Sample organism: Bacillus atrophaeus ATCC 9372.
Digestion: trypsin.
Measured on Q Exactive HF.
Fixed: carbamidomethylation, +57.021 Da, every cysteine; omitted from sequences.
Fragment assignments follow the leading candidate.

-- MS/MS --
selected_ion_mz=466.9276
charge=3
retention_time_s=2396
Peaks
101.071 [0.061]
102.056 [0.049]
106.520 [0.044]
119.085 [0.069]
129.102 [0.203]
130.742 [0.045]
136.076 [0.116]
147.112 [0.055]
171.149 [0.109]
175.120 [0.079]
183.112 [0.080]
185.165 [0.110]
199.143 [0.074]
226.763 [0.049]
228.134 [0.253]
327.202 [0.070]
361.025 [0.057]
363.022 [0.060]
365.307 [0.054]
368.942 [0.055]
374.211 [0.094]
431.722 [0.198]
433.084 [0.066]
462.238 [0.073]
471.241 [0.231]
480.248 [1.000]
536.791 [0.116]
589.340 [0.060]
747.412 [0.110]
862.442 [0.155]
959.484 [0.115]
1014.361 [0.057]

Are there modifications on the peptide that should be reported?
Yes. On the peptide: deamidation on N7.

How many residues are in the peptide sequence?
The peptide is 14 residues long.

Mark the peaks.
m/z 101.071: a2
m/z 171.149: VV-CO internal
m/z 175.120: y1
m/z 199.143: VV internal
m/z 228.134: b3
m/z 327.202: b4
m/z 374.211: y7²⁺
m/z 431.722: y8²⁺
m/z 471.241: y9-H2O²⁺
m/z 480.248: y9²⁺
m/z 536.791: y10²⁺
m/z 589.340: y5
m/z 747.412: y7
m/z 862.442: y8
m/z 959.484: y9

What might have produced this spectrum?
#1 GAVVLPN[+0.9840]GTGKTQR	99%

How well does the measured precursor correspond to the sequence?
Error in ppm: -1.2 (calculated m/z 466.9282).

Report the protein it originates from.
Large ribosomal subunit protein uL1 (rplA, A0ABM5M3P5), residues 61 to 74.